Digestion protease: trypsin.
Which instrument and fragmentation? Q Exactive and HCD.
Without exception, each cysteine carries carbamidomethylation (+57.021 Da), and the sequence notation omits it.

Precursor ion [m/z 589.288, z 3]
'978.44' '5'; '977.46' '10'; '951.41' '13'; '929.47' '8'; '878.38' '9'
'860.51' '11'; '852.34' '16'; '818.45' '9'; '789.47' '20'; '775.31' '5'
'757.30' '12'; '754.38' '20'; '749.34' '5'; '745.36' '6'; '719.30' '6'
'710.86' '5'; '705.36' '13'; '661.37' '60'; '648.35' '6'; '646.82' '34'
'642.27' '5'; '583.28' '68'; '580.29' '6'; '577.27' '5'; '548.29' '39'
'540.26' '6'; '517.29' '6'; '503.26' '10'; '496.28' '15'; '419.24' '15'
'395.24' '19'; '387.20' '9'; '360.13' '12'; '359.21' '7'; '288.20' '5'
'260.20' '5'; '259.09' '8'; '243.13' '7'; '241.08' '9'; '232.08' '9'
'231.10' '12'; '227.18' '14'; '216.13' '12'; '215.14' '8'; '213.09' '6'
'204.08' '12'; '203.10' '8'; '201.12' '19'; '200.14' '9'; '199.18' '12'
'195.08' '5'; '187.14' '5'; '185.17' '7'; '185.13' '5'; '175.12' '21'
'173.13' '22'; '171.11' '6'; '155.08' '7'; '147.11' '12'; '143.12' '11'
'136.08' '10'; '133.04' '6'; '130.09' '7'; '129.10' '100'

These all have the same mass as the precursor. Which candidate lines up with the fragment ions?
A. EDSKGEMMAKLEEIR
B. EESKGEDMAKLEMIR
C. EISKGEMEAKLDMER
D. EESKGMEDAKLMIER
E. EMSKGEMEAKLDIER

Candidate B: EESKGEDMAKLEMIR.

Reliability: 0.99
Fragment annotation: 175.12 -> y1, 288.20 -> y2, 419.24 -> y3, 548.29 -> y4, 661.37 -> y5, 789.47 -> y6, 395.24 -> y6 2+, 860.51 -> y7, 496.28 -> y8 2+, 646.82 -> y11 2+, 710.86 -> y12 2+, 754.38 -> y13 2+, 503.26 -> y13 3+, 259.09 -> b2, 775.31 -> b7, 241.08 -> b2-H2O, 642.27 -> b6-H2O, 757.30 -> b7-H2O, 231.10 -> a2, 583.28 -> precursor-H2O 3+, 200.14 -> internal-AK, 215.14 -> internal-LE-CO, 216.13 -> internal-SK, 243.13 -> internal-LE